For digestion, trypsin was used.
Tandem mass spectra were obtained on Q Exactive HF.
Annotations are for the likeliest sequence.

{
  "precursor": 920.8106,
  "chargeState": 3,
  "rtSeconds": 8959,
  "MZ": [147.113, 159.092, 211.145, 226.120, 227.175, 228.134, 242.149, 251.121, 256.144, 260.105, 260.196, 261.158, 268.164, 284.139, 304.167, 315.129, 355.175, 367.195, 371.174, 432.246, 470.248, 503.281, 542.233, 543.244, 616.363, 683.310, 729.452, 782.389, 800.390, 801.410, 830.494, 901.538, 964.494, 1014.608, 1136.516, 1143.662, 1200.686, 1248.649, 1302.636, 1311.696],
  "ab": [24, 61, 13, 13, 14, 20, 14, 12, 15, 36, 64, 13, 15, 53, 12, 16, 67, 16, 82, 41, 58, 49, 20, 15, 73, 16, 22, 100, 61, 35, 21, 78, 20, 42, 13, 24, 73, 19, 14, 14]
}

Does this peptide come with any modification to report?
The answer is yes: carbamidomethylation on C1.

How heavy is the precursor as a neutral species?
2759.410 Da. Working: subtract the proton mass 1.00728 from the m/z, then multiply by 3.

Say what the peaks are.
147.113 is y1 +K | 260.196 is y2 +I | 432.246 is y4 +GD | 503.281 is y5 +A | 616.363 is y6 +L | 729.452 is y7 +I | 830.494 is y8 +T | 901.538 is y9 +A | 1014.608 is y10 +I | 1143.662 is y11 +E | 1200.686 is y12 +G | 371.174 is b3 +C[Carbamidomethyl]PL | 470.248 is b4 +V | 800.390 is b8 | 1311.696 is y13-17 | 683.310 is b7-18 | 782.389 is b8-18 | 211.145 is internal PL | 227.175 is internal IL | 242.149 is internal LAG | 256.144 is internal PW-28 | 260.105 is internal MQ | 284.139 is internal PW | 315.129 is internal QGE | 355.175 is internal PWA | 159.092 is Imm-W

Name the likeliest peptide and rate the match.
C[Carbamidomethyl]PLVGSSVPWAFMQGEIATILAGDIK, probability 0.99

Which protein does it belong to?
Interferon regulatory factor 2-binding protein 1 (IRF2BP1, Q8IU81), residues 552 to 577.